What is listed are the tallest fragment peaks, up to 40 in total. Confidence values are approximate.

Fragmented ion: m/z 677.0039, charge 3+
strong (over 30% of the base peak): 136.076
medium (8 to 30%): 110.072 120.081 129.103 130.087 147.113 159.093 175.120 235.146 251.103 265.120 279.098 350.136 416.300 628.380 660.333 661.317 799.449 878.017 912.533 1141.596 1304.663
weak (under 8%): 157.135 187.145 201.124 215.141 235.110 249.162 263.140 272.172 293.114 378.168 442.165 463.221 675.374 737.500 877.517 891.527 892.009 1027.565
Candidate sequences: {"VYDYALYNDLGNPDLRK": "99%"}
Modifications: none
Molecular formula: C92H137N23O29
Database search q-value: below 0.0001
Observed mass: 2027.990 Da
Order not shown by the fragments: V1-Y2, Y4-L6, G11-N12, P13-D14, L15-R16
Interpreted peaks:
m/z 136.076: immonium Y
m/z 235.146: a2
m/z 129.103: y1-H2O
m/z 350.136: int(DYA)
m/z 147.113: y1
m/z 279.098: int(YD)
m/z 416.300: y3
m/z 799.449: y7
m/z 1141.596: y10
m/z 1304.663: y11
m/z 628.380: y5
m/z 251.103: int(YD-CO)
m/z 130.087: y1-NH3
m/z 912.533: y8
m/z 1027.565: y9
m/z 263.140: b2
m/z 378.168: b3
m/z 235.110: int(YA)
m/z 463.221: int(DYAL)
m/z 442.165: int(YDY)

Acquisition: Peptides were produced with trypsin as the protease. The peptide ions were fragmented by HCD.